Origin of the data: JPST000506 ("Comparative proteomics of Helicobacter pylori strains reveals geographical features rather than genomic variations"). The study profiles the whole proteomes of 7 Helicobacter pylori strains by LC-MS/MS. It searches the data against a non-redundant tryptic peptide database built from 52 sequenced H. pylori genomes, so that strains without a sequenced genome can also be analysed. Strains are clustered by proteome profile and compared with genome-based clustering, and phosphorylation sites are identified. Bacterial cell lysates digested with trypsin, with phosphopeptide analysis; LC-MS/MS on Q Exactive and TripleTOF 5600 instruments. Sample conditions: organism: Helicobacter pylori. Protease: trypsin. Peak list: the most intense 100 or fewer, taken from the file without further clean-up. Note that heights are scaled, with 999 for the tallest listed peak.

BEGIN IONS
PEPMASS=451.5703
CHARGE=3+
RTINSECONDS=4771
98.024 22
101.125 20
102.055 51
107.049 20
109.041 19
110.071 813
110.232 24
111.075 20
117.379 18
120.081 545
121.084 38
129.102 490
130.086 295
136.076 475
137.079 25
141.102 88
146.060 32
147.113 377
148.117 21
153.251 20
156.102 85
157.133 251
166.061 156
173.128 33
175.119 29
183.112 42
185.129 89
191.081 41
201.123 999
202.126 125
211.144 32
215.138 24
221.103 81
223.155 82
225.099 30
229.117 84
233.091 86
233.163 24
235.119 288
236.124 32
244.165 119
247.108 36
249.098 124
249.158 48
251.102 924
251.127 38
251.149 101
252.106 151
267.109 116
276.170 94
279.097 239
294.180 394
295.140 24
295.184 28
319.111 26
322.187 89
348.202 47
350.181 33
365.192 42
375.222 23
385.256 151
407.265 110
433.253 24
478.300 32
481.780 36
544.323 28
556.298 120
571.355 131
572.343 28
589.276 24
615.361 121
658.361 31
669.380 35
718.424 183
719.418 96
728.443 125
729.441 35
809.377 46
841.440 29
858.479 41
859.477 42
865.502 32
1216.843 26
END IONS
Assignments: immonium E (102.055); immonium H (110.071); immonium H 13C (111.075); immonium F (120.081); immonium F 13C (121.084); y1-H2O (129.102); y1-NH3 (130.086); y1 (147.113); y1 13C (148.117); a2 (201.123); a2 13C (202.126); b2 (229.117); y2-H2O (276.170); y2 (294.180); y2 13C (295.184); internal-LNH (365.192); y3 (407.265); y4 (544.323); y5 (658.361); b7 (809.377); y7 (858.479); y7 13C (859.477)
Peptide: DIEHSLNHLFK
Posterior probability: 99%
Calculated monoisotopic mass: 1351.6884 Da
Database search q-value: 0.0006
Neutral mass: 1351.689 Da
Order not shown by the fragments: D1-I2, E3-H4, S5-L6
Another precursor seems to contribute: DYLPHIHAIFK (3+, m/z 451.92): b2 (279.097); y4 (478.300); y5 (615.361); y6 (728.443); y7 (865.502)